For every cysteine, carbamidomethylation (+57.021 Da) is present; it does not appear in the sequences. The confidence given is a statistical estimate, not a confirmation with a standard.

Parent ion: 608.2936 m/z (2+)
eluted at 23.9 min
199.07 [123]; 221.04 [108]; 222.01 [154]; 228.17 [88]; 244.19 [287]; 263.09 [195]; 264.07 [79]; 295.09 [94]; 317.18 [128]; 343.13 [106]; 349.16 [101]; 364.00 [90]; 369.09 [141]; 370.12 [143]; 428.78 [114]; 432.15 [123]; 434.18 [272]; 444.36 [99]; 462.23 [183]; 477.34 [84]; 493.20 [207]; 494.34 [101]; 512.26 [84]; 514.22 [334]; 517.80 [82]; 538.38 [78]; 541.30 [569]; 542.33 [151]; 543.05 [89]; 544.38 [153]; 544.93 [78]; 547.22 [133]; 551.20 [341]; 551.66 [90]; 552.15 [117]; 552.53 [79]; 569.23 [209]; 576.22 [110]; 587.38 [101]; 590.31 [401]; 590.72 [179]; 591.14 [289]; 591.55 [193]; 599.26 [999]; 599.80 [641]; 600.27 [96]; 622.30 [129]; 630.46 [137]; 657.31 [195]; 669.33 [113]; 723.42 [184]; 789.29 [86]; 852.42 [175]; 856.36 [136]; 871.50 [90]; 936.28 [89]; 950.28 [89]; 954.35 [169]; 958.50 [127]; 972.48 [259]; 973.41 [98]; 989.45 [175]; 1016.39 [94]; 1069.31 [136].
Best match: LSGSSDGAPAEPK
How sure: very strong, 99%
Lower-ranked matches: -
Molecular formula: C50H82N14O21; Explained intensity: 33%; Backbone bonds with an ion: 8 of 12; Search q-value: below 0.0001; Taxon: Prymnesium parvum; Observed mass: 1214.573 Da; Residues the ladder does not order: L1-G3, G7-A8, A10-E11
Ion assignments:
244.19 y2
317.18 a4
432.15 b5
444.36 y4
541.30 y5
542.33 y5 iso1
547.22 b6
599.26 parent-H2O++
657.31 b8-H2O
669.33 y7
871.50 y9
954.35 b11-H2O
958.50 y10
972.48 b11
973.41 b11 iso1
1069.31 b12

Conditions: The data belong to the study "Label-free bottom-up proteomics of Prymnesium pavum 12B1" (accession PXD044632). Sample from Prymnesium parvum. Recorded for this sample: strain: 12B1; material: lyophilized cell pellet; extract: tryptic peptides (urea/SDS lysate). The proteins were cleaved with trypsin. Mass spectrometer Orbitrap Fusion, fragmentation CID. Fragments were measured at unit resolution, so match them within 0.5 m/z.